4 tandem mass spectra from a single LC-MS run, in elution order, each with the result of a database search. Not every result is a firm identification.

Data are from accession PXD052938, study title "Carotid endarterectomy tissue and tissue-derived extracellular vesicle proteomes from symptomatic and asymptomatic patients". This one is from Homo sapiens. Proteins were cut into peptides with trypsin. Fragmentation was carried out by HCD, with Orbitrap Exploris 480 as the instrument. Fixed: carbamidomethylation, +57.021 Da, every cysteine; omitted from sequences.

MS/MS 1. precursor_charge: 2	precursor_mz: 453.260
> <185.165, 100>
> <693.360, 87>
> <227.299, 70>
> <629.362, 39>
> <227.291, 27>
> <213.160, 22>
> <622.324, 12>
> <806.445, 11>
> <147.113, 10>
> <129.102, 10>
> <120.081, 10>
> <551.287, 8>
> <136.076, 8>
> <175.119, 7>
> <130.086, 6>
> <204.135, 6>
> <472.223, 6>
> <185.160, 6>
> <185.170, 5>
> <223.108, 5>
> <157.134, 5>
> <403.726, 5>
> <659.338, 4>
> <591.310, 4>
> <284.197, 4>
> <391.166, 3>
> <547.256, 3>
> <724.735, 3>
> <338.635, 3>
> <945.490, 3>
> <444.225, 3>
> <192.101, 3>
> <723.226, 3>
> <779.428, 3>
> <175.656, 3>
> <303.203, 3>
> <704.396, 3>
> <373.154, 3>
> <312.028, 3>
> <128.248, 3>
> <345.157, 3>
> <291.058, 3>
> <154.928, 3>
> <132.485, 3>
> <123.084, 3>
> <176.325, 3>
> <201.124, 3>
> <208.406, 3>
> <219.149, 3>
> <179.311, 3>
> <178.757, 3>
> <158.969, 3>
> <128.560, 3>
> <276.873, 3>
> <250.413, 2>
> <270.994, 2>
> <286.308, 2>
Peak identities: 147.113 = y1 +K; 204.135 = y2 +G; 303.203 = y3 +V; 551.287 = y5 +M[Oxidation]T; 622.324 = y6 +A; 693.360 = y7 +A; 806.445 = y8 +I; 403.726 = y8^2; 213.160 = b2 +VI; 284.197 = b3 +A; 129.102 = y1-H2O; 130.086 = y1-NH3; 629.362 = y7-CH4SO; 185.165 = a2; 201.124 = int(TV); 391.166 = int(AAM[Oxidation]T)
Putative peptide: VIAAM[Oxidation]TVGK (95%)
Chemical formula: C39H72N10O12S

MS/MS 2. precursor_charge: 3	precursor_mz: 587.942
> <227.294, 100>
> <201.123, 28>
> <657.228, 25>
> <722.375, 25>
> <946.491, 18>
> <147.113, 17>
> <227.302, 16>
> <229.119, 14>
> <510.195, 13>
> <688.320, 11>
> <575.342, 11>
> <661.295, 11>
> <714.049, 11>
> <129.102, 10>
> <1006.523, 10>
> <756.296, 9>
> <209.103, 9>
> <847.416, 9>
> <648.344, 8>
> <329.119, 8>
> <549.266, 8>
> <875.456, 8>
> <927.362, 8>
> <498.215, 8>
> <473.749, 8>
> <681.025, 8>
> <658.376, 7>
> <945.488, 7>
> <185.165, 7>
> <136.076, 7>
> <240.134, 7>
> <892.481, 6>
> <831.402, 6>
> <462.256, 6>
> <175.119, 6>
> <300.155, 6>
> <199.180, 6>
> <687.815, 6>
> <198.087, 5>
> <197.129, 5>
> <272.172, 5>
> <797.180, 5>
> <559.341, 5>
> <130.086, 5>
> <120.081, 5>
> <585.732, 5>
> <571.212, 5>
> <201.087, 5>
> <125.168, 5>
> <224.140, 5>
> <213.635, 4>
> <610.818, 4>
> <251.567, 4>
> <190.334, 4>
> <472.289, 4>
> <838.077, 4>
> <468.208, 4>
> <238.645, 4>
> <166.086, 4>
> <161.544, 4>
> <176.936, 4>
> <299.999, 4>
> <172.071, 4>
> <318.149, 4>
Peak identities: 147.113 = y1 +K; 462.256 = y4 +SVE; 575.342 = y5 +L; 722.375 = y6 +M[Oxidation]; 892.481 = y8 +GI; 1006.523 = y9 +N; 198.087 = b3^2 +HEQ; 510.195 = b4 +D; 657.228 = b5 +M[Oxidation]; 329.119 = b5^2; 756.296 = b6 +V; 927.362 = b8 +NG; 129.102 = y1-H2O; 130.086 = y1-NH3; 658.376 = y6-CH4SO; 875.456 = y8-NH3; 585.732 = b10-NH3^2; 318.149 = int(GIM[Oxidation])
Putative peptide: HEQDM[Oxidation]VNGIM[Oxidation]LSVEK (99%)
Chemical formula: C72H120N20O27S2

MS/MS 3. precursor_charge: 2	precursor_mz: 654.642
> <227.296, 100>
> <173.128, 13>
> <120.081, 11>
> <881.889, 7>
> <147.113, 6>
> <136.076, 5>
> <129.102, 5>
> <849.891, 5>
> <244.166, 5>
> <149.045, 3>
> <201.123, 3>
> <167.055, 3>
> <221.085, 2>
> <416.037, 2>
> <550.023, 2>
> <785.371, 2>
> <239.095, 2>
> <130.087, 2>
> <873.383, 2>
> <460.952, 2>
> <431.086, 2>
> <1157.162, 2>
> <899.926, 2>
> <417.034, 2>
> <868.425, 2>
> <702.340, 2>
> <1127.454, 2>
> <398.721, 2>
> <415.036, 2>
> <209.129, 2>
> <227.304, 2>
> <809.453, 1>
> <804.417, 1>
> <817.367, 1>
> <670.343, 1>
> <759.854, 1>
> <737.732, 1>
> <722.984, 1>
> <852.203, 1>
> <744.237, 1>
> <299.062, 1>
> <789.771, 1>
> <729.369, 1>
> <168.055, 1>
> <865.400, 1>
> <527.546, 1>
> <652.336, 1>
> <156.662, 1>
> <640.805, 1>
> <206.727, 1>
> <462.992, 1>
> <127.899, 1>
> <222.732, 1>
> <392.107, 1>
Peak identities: nothing assigned
Putative peptide: unidentified

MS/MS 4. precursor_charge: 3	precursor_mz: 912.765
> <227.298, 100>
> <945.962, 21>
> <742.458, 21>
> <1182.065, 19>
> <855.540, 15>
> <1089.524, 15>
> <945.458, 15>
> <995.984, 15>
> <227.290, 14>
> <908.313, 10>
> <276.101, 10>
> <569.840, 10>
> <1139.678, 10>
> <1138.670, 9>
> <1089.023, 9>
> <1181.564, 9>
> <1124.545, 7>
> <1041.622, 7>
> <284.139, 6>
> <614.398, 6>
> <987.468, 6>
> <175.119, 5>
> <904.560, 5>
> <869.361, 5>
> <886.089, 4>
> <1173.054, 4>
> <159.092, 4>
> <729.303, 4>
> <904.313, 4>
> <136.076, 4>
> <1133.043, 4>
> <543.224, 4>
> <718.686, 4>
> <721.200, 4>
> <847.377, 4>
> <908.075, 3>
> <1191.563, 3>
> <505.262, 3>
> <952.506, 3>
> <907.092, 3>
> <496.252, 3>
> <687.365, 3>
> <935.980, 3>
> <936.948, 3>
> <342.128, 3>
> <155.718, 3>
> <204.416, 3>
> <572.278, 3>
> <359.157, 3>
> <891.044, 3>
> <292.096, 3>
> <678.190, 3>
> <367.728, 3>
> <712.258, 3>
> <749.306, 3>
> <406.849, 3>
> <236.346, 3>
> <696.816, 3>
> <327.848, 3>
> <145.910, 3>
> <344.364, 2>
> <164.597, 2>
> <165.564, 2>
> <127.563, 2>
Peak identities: nothing assigned
Putative peptide: none found